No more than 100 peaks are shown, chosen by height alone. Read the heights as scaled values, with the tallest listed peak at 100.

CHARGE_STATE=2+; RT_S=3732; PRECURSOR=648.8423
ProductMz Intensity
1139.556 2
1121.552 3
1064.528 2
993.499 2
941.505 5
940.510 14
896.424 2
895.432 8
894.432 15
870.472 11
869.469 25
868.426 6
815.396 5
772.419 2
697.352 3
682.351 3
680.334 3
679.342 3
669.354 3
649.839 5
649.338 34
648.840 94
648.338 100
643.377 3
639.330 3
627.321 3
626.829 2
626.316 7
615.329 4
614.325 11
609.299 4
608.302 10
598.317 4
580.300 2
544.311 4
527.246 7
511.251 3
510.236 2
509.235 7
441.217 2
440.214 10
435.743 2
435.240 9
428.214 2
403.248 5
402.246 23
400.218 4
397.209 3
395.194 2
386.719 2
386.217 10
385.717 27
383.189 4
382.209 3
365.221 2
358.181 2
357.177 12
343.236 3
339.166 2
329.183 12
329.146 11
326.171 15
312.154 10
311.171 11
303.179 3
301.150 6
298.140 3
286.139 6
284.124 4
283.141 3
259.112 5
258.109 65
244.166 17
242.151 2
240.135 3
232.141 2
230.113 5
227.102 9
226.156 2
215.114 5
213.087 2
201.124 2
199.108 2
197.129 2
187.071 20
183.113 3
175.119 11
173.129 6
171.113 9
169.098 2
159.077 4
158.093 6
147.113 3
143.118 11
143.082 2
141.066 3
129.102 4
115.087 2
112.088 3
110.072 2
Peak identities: 147.11 y1; 244.17 y2; 343.24 y3; 544.31 y5; 643.38 y6; 772.42 y7; 869.47 y8; 435.24 y8++; 940.51 y9; 187.07 b2; 258.11 b3; 357.18 b4; 428.21 b5; 129.10 y1-H2O; 226.16 y2-H2O; 339.17 b4-H2O; 159.08 a2; 230.11 a3; 329.18 a4; 400.22 a5; 648.84 precursor++; 242.15 int AVA; 283.14 int VNS-H2O; 286.14 int DAV; 298.14 int APE; 301.15 int VNS; 326.17 int PEV; 397.21 int VAPE; 440.21 int PEVN; 527.25 int PEVNS; 626.32 int PEVNSV; 259.11 b3 iso1; 358.18 b4 iso1; 435.74 y8++ iso1; 441.22 int PEVN iso1; 627.32 int PEVNSV iso1; 649.34 precursor++ iso1; 649.84 precursor++ iso2; 870.47 y8 iso1; 941.51 y9 iso1
Suggested sequence: ADAVAPEVNSVPK (confidence 0.99)
Elemental formula: C56H93N15O20; Theoretical neutral mass: 1295.6721 Da; Precursor mass error: -1.6 ppm; Intensity explained: 51%; Backbone bonds with an ion: 10 of 12; Source protein: Rhodanese domain-containing protein (LOC100810796, I1KHX0); Neutral mass: 1295.670 Da

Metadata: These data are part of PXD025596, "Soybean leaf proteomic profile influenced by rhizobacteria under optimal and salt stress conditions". This one is from Glycine max. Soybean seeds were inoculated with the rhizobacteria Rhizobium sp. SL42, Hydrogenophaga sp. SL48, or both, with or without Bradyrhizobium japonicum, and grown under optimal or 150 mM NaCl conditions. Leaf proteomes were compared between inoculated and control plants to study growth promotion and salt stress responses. Sample details: material: leaf; setting: growth chamber, vermiculite; time: 28 days after planting. The protease here was trypsin. Note that the instrument was Q Exactive HF.